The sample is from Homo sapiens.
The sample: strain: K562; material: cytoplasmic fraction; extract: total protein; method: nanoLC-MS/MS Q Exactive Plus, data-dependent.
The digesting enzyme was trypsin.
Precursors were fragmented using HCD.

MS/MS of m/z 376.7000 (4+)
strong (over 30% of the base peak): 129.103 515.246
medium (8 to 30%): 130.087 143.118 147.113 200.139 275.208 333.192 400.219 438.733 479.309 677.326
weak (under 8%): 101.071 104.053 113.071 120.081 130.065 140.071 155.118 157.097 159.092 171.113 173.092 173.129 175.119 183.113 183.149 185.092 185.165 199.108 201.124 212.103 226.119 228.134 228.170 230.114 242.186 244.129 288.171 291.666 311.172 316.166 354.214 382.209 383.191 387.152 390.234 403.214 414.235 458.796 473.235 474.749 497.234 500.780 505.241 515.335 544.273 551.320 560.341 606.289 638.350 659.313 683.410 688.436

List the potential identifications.
1) KVGDDIAKATGDWK [confident]

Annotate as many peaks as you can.
147.113 is y1 | 333.192 is y2 | 505.241 is y4 | 606.289 is y5 | 677.326 is y6 | 403.214 is y7^2+ | 438.733 is y8^2+ | 228.170 is b2 | 400.219 is b4 | 515.246 is b5 | 414.235 is b8^2+ | 129.103 is y1-18 | 130.087 is y1-17 | 316.166 is y2-17 | 659.313 is y6-18 | 544.273 is y10-17^2+ | 382.209 is b4-18 | 383.191 is b4-17 | 497.234 is b5-18 | 212.103 is internal ATG-18 | 230.114 is internal ATG | 387.152 is internal VGDD | 159.092 is Imm-W